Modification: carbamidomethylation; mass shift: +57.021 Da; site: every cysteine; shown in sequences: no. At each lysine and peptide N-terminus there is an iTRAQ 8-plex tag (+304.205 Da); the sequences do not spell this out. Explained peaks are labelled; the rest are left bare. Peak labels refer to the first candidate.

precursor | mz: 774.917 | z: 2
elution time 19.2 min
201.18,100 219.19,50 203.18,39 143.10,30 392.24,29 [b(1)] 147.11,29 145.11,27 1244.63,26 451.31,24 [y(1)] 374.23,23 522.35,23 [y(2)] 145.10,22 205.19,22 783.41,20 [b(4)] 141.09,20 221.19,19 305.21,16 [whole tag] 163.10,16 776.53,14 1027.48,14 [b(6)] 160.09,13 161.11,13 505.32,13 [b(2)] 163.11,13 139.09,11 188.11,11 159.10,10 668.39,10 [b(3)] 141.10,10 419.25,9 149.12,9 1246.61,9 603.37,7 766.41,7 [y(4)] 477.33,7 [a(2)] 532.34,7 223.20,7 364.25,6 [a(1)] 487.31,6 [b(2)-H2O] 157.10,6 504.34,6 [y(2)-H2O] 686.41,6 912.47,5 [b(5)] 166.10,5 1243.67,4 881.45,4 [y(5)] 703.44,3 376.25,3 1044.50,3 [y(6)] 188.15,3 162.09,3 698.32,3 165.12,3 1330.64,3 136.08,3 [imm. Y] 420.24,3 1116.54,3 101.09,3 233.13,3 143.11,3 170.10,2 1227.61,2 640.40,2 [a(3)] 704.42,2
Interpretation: SLYN(+0.98)EDAK
Match probability: 0.99
Modified residues: deamidation on N4; Formula: C54[13C]14H109N15[15N]2O23; Calculated mass: 1547.8293 Da; Explained intensity: 24%; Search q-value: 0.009; Source protein: Heat shock protein 90 (htpG, B0JQV2); Residues: 342-349; Stretches of unproven order: none

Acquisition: The biological material was derived from Microcystis aeruginosa. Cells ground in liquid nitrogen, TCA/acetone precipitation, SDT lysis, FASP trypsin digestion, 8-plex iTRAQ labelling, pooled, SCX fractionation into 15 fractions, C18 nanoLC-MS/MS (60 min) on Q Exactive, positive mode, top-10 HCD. Experimental condition: strain: FACHB-905; material: cells; medium: BG-11 with varied phosphorus; time: 7 days; mixed conditions: phosphorus 5.4 mg/L (2 replicates), 0.054 mg/L (3 replicates), 0 mg/L (3 replicates); fraction: SCX fraction 8. Digestion was done with trypsin. Mass spectrometer Q Exactive HF, fragmentation HCD.